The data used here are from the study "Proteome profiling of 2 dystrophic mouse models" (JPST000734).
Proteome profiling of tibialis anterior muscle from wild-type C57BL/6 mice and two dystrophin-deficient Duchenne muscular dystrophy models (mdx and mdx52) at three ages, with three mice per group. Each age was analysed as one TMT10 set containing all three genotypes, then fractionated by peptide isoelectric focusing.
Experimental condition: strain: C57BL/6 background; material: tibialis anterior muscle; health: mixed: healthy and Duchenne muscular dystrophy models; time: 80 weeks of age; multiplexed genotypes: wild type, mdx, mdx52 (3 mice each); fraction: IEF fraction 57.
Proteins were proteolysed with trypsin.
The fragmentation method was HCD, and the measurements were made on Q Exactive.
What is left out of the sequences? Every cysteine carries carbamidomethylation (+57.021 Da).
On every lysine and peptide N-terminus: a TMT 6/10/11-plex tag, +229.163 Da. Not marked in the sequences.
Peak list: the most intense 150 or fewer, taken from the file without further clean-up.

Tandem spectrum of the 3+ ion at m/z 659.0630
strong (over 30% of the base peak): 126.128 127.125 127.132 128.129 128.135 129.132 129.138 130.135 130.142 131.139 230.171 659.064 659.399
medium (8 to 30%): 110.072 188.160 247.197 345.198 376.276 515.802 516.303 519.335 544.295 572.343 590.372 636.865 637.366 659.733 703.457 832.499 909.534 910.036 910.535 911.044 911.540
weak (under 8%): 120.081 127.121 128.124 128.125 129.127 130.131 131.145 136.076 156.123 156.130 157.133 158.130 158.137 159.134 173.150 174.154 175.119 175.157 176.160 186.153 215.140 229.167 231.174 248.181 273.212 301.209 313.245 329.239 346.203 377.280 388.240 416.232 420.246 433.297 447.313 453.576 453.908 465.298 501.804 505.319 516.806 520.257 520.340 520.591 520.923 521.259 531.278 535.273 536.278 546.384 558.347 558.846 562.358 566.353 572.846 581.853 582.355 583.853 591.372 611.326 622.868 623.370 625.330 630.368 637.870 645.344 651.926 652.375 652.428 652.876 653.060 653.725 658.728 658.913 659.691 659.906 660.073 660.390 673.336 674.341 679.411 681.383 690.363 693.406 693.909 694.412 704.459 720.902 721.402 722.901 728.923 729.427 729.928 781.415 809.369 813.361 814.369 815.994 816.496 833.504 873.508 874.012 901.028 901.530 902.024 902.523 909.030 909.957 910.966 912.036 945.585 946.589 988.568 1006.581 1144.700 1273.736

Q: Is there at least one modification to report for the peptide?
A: The answer is yes: methylation on E10.

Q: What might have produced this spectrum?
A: DAQEKLELAE(me)K (90%)

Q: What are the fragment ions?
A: reporter ion = 126.128, reporter ion = 127.121, reporter ion = 127.125, reporter ion = 127.132, reporter ion = 128.124, reporter ion = 128.125, reporter ion = 128.129, reporter ion = 128.135, reporter ion = 129.127, reporter ion = 129.132, reporter ion = 129.138, reporter ion = 130.131, reporter ion = 130.135, reporter ion = 130.142, reporter ion = 131.139, reporter ion = 131.145, intact tag = 230.171, intact tag 13C = 231.174, b(1) = 345.198, b(1) 13C = 346.203, y(1) = 376.276, y(1) 13C = 377.280, a(2) = 388.240, b(2) = 416.232, b(5)++ = 515.802, a(3) = 516.303, y(2) = 519.335, y(2) 13C = 520.340, b(3) = 544.295, b(6)++ = 572.343, b(6)++ 13C = 572.846, y(3) = 590.372, y(3) 13C = 591.372, b(7)++ = 636.865, b(7)++ 13C = 637.366, b(7)++ 13C2 = 637.870, a(4) = 645.344, y(7)++ = 651.926, p-H2O+++ = 653.060, p+++ = 659.064, p+++ 13C = 659.399, p+++ 13C2 = 659.733, p+++ 13C3 = 660.073, b(4) = 673.336, b(4) 13C = 674.341, b(8)++ = 693.406, b(8)++ 13C = 693.909, b(8)++ 13C2 = 694.412, y(4) = 703.457, y(4) 13C = 704.459, b(9)++ = 728.923, b(9)++ 13C = 729.427, b(9)++ 13C2 = 729.928, y(10)++ = 815.994, y(10)++ 13C = 816.496, y(5) = 832.499, y(5) 13C = 833.504, y(6) = 945.585, y(6) 13C = 946.589

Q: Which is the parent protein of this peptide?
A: Tropomyosin alpha-3 chain (Tpm3, P21107), residues 67 to 77 (other genes whose proteins hold it: 1).

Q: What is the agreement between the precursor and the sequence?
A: With a calculated m/z of 659.0608, the error comes to +3.3 ppm.